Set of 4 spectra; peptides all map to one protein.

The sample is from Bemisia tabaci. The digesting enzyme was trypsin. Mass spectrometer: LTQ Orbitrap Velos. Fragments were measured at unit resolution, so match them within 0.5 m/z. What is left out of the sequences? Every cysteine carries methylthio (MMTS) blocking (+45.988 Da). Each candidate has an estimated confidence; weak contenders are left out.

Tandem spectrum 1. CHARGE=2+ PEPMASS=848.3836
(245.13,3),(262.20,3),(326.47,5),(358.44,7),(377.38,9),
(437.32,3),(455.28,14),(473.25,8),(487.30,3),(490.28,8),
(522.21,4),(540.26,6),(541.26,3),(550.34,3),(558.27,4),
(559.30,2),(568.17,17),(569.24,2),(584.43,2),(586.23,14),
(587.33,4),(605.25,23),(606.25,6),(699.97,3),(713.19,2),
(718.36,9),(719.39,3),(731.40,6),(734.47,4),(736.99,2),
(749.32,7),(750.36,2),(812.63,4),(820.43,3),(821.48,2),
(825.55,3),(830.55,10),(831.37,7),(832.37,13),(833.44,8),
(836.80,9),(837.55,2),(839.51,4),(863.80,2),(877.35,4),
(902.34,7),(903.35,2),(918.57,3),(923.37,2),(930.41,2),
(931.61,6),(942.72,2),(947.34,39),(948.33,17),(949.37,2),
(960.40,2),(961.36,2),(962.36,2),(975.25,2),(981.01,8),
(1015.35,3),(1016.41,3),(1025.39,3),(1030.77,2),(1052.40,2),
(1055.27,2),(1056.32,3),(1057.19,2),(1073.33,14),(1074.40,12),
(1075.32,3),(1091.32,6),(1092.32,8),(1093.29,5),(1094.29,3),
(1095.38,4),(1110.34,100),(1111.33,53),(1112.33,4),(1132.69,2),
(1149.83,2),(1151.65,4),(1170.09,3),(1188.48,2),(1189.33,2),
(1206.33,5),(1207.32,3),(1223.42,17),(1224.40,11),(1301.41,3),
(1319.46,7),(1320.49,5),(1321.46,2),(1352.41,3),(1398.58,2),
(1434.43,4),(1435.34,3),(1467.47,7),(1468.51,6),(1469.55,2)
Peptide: EVDEIYDNLDLDDK (99%)
Identified fragments:
y2 262.20
y4 490.28
y5 605.25
y6 718.36
y7 832.37
y8 947.34
y9 1110.34
y10 1223.42
b4 473.25
b5 586.23
b6 749.32
y2-NH3 245.13
y8-NH3 930.41
b4-H2O 455.28
b5-H2O 568.17
b6-H2O 731.40
b8-H2O 960.40
b8-NH3 961.36
b9-H2O 1073.33
b10-H2O 1188.48
a5 558.27
y5 isotope 606.25
y6 isotope 719.39
b6 isotope 750.36
y7 isotope 833.44
y8 isotope 948.33
y9 isotope 1111.33
b10-H2O isotope 1189.33
y10 isotope 1224.40

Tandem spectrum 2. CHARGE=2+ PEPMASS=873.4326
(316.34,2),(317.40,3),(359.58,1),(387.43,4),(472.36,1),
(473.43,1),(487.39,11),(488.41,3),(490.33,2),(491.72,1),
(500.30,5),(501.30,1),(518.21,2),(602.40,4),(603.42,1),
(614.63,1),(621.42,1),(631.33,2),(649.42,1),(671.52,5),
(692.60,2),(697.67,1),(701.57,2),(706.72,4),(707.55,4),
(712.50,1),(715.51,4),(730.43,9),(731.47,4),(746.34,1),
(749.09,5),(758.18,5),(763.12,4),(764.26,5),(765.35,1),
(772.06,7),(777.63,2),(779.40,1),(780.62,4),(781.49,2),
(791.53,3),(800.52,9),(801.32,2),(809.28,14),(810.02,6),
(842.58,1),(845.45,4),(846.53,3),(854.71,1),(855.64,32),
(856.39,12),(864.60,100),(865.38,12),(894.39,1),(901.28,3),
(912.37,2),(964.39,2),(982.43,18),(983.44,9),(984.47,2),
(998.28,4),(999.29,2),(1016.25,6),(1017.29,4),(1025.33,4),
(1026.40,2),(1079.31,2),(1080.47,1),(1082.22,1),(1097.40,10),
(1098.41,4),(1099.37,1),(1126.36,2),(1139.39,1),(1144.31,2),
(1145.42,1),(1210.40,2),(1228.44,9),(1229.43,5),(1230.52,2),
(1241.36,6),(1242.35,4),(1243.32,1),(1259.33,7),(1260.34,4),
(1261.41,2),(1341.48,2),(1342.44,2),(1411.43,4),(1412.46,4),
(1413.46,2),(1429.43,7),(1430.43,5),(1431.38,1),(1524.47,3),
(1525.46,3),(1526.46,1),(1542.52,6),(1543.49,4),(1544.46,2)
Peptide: EGFALMDHDKDGIIGK (99%)
Identified fragments:
y5 487.39
y6 602.40
y7 730.43
y8 845.45
y9 982.43
y10 1097.40
y11 1228.44
y15 2+ 809.28
b7 764.26
b8 901.28
b9 1016.25
b10 1144.31
b11 1259.33
b13 1429.43
y11-H2O 1210.40
b9-H2O 998.28
b11-H2O 1241.36
b13-H2O 1411.43
b14-H2O 1524.47
b14-NH3 1525.46
precursor-H2O 2+ 864.60
y5 isotope 488.41
y6 isotope 603.42
y7 isotope 731.47
b7 isotope 765.35
y8 isotope 846.53
y9 isotope 983.44
b9-H2O isotope 999.29
b9 isotope 1017.29
y10 isotope 1098.41
b10 isotope 1145.42
y11 isotope 1229.43
b11 isotope 1260.34
b13 isotope 1430.43
b14-NH3 isotope 1526.46

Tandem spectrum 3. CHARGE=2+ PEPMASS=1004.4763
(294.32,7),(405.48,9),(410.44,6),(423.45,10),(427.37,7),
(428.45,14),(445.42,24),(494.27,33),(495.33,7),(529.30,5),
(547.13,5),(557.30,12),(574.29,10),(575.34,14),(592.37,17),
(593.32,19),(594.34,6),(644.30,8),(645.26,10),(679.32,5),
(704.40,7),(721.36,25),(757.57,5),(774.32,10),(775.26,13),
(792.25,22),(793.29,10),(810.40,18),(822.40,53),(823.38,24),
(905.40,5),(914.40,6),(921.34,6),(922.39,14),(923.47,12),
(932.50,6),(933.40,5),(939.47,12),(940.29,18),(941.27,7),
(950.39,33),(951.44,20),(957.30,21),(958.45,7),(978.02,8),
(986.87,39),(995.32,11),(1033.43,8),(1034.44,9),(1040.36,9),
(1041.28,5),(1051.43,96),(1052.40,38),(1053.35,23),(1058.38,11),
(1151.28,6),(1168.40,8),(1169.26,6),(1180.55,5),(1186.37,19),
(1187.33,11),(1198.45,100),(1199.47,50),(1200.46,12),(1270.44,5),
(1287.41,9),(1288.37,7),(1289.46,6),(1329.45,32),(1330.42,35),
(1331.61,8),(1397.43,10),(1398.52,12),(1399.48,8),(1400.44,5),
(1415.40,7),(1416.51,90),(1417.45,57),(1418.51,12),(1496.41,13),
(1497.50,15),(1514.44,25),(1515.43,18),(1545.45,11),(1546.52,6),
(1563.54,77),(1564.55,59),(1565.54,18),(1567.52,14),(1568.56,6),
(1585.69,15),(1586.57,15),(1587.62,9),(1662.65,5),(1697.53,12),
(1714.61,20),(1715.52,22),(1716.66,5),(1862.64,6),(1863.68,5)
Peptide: SGSNVFSMFTQTQVAEFK (99%)
Identified fragments:
y2 294.32
y4 494.27
y5 593.32
y6 721.36
y7 822.40
y8 950.39
y9 1051.43
y10 1198.45
y11 1329.45
y12 1416.51
y13 1563.54
y14 1662.65
b6 592.37
b7 679.32
b8 810.40
b9 957.30
b10 1058.38
b11 1186.37
b12 1287.41
b13 1415.40
b14 1514.44
b15 1585.69
b16 1714.61
y6-NH3 704.40
y9-H2O 1033.43
y9-NH3 1034.44
y10-H2O 1180.55
b6-H2O 574.29
b8-H2O 792.25
b9-NH3 940.29
b10-H2O 1040.36
b11-H2O 1168.40
b12-NH3 1270.44
b13-H2O 1397.43
b14-NH3 1497.50
b15-H2O 1567.52
b16-NH3 1697.53
y5-H2O or b6-NH3 575.34
b13-NH3 or y12-H2O 1398.52
precursor-H2O 2+ 995.32
y4 isotope 495.33
y5 isotope 594.34
y7 isotope 823.38
b9-NH3 isotope 941.27
y8 isotope 951.44
b9 isotope 958.45
y9 isotope 1052.40
b11 isotope 1187.33
y10 isotope 1199.47
b12 isotope 1288.37
y12 isotope 1417.45
b14 isotope 1515.43
y13 isotope 1564.55
b15 isotope 1586.57
b16 isotope 1715.52

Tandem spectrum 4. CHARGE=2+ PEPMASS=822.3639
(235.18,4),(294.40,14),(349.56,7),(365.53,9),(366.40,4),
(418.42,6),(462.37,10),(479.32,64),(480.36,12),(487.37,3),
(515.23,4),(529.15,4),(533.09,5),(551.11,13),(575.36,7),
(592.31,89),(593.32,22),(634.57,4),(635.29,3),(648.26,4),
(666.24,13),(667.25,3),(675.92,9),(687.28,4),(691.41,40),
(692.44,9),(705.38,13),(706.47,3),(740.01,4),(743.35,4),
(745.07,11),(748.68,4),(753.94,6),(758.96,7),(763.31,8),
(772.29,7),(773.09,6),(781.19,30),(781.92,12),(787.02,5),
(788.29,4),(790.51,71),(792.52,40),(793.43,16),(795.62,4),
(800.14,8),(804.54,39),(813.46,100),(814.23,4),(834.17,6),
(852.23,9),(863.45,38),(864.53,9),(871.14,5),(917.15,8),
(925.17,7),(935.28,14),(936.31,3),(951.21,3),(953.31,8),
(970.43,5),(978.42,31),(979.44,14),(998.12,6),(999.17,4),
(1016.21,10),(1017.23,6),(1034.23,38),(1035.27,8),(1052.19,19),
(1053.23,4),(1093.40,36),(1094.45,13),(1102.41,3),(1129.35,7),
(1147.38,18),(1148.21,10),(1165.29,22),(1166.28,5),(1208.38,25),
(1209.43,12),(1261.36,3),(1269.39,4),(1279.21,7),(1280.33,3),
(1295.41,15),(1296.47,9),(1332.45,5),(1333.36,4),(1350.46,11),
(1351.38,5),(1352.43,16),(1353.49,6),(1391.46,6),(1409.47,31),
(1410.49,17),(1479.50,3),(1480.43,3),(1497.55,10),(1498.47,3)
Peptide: M(ox)SGGSDDDATVINAFK (99%)
Identified fragments:
y4 479.32
y5 592.31
y6 691.41
y7 792.52
y8 863.45
y9 978.42
y10 1093.40
y11 1208.38
y12 1295.41
y13 1352.43
y14 1409.47
y14 2+ 705.38
b6 551.11
b7 666.24
b8 781.19
b9 852.23
b10 953.31
b11 1052.19
b12 1165.29
b13 1279.21
b14 1350.46
b15 1497.55
y5-NH3 575.36
y14-H2O 1391.46
b6-H2O 533.09
b9-H2O 834.17
b10-H2O 935.28
b11-H2O 1034.23
b12-H2O 1147.38
b13-H2O 1261.36
b14-H2O 1332.45
b15-NH3 1480.43
a10 925.17
precursor-H2O 2+ 813.46
y4 isotope 480.36
y5 isotope 593.32
b7 isotope 667.25
y6 isotope 692.44
y7 isotope 793.43
y8 isotope 864.53
b10-H2O isotope 936.31
y9 isotope 979.44
b11-H2O isotope 1035.27
b11 isotope 1053.23
y10 isotope 1094.45
b12-H2O isotope 1148.21
b12 isotope 1166.28
y11 isotope 1209.43
b13 isotope 1280.33
y12 isotope 1296.47
b14 isotope 1351.38
y13 isotope 1353.49
y14 isotope 1410.49
b15 isotope 1498.47

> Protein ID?
EF-hand domain-containing protein (BEMITA_LOCUS13021, A0A9P0FA61).

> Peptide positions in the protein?
SGSNVFSMFTQTQVAEFK (51-68), EGFALMDHDKDGIIGK (69-84), MSGGSDDDATVINAFK (127-142), EVDEIYDNLDLDDK (170-183).

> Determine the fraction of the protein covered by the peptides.
64 of 202 residues, which is 32%.